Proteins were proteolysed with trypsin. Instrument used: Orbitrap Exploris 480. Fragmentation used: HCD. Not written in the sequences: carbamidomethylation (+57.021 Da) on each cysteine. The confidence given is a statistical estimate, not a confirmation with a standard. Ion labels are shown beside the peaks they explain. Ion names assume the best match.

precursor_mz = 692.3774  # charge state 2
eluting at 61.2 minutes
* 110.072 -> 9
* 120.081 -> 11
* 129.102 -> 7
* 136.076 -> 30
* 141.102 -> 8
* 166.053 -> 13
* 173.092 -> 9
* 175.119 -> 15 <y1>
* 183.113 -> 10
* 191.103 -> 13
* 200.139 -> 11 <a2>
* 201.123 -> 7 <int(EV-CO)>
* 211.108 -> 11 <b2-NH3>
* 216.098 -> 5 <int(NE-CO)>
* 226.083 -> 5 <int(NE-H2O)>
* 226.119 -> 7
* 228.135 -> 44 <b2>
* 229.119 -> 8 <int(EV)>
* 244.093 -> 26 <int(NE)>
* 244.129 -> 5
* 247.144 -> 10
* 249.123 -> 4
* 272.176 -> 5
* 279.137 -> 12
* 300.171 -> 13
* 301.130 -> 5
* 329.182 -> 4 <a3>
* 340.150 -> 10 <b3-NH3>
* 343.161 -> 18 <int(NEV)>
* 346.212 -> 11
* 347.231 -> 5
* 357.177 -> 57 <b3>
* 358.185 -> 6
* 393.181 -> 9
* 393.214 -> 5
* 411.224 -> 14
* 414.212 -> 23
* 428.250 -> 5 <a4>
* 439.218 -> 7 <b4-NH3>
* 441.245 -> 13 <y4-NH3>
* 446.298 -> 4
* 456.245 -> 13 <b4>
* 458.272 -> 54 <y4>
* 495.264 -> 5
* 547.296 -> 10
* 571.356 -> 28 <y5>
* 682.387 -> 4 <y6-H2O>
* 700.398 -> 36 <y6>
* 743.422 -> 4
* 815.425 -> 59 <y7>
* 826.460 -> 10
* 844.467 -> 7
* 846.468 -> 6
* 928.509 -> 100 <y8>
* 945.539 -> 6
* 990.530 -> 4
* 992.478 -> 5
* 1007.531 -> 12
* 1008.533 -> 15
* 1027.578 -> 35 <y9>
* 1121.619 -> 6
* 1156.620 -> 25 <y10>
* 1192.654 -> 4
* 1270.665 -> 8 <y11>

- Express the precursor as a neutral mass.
  M = (m/z − 1.00728) × 2 = 1382.740 Da.

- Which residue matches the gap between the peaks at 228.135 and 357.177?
  The gap comes to 129.042. The residue that fits is glutamate (E), residue mass 129.043.

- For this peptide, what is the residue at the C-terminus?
  That is arginine (R).

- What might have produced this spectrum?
    INEVLDEIPSVR	secure